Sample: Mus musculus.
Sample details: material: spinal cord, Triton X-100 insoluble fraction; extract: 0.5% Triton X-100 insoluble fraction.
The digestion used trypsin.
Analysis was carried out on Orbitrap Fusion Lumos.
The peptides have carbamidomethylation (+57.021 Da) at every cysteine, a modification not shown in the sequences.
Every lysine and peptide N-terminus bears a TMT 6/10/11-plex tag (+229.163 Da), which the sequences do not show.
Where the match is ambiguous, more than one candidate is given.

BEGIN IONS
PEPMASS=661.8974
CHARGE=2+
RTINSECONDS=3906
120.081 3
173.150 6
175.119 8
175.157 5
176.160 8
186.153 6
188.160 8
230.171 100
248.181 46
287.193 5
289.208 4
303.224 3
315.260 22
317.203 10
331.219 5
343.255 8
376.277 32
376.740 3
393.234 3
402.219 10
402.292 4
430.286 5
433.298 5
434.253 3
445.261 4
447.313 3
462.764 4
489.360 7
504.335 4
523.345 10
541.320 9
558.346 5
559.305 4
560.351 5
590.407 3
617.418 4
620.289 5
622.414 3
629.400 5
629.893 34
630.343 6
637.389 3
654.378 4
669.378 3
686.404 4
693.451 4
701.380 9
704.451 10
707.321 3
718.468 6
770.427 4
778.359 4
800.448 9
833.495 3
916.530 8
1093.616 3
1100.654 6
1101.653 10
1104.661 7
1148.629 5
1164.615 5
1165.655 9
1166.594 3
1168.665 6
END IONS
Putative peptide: TNNAAVFK, 0.99
Modifications: only the fixed ones | Calculated mass: 1321.7760 Da | Share of listed intensity explained: 35% | Backbone bonds with an ion: 7 of 7 | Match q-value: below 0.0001
Explained peaks: immonium F = 120.081, intact tag = 230.171, a1 = 303.224, b1 = 331.219, y1 = 376.277, b2 = 445.261, y2 = 523.345, b3 = 559.305, y3 = 622.414, b4 = 630.343, y4 = 693.451, b5 = 701.380, b6 = 800.448